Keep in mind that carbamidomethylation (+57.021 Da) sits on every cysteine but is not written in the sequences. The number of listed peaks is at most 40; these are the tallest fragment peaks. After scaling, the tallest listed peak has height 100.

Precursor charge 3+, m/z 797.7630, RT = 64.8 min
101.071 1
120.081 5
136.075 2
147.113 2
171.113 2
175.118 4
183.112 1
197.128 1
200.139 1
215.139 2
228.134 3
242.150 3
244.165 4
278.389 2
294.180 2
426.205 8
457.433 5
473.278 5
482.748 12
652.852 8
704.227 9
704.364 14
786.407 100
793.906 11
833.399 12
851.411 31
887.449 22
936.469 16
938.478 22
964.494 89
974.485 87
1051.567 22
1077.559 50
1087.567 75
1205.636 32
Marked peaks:
- y1 +R, 175.118
- y4 +AVQ, 473.278
- y7 +PSE, 786.407
- y8 +T, 887.449
- y9 +S, 974.485
- y10 +L, 1087.567
- b6, 704.364
- b7 +M(ox), 851.411
- b7^2+, 426.205
- b8 +L, 964.494
- b8^2+, 482.748
- b9 +L, 1077.559
- b10 +Q, 1205.636
- b11^2+ +V, 652.852
- b7-H2O, 833.399
- int AV, 171.113
- int QV-CO, 200.139
- int QV, 228.134
- int LQ, 242.150
- imm. Q, 101.071
- imm. F, 120.081
Candidate peptides:
1. RASIFEM(ox)LLQVLSTPSEAVQR, 99%
Modified residues: oxidation on M7; Formula: C104H175N29O33S; Precursor mass error: +1.8 ppm; Explained intensity: 85%; Bond coverage: 11 of 20; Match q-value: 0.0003

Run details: The sample material stems from Polytomella sp. SAG 198.80. Experimental condition: strain: SAG 198.80; material: cells; medium: HAP medium with acetate (1 gC/L); time: exponential growth phase. The proteins were cleaved with trypsin. Spectrometer: Q Exactive HF.